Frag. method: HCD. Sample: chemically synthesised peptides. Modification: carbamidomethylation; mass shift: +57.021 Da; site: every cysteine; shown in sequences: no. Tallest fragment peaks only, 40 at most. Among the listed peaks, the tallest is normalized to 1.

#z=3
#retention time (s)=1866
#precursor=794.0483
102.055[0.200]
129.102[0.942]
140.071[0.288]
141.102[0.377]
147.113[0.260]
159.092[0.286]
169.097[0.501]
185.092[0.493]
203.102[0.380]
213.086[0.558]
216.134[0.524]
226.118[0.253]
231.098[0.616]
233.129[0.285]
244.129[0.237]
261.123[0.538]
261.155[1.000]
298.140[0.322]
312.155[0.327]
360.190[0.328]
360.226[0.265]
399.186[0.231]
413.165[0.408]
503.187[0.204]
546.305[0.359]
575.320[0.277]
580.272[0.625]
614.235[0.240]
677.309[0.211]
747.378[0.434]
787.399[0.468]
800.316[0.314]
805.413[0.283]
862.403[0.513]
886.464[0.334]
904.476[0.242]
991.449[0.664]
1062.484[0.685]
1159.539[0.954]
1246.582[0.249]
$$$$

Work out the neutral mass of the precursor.
In daltons, 2379.123, from (m/z − 1.00728) × 3.

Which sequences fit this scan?
- ETVSKPYVTESPAEDSNWVNK: 99%

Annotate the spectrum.
147.11 y1+, 261.16 y2+, 360.23 y3+, 546.31 y4+, 747.38 y6+, 862.40 y7+, 991.45 y8+, 1062.48 y9+, 1159.54 y10+, 580.27 y10++, 1246.58 y11+, 231.10 b2+, 805.41 b7+, 904.48 b8+, 129.10 y1-H2O+, 244.13 y2-NH3+, 213.09 b2-H2O+, 312.16 b3-H2O+, 399.19 b4-H2O+, 787.40 b7-H2O+, 886.46 b8-H2O+, 102.06 a1+, 203.10 a2+, 141.10 PA-CO internal, 169.10 PA internal, 185.09 SP internal, 216.13 SK internal, 233.13 PY-CO internal, 261.12 PY internal, 298.14 PAE internal, 360.19 PYV internal, 413.17 PAED internal, 503.19 DSNW internal, 159.09 imm. W

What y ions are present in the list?
y1, y2, y3, y4, y6, y7, y8, y9, y10 and y11.

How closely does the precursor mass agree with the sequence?
The deviation from the calculated m/z of 794.0483 is 0.0 ppm.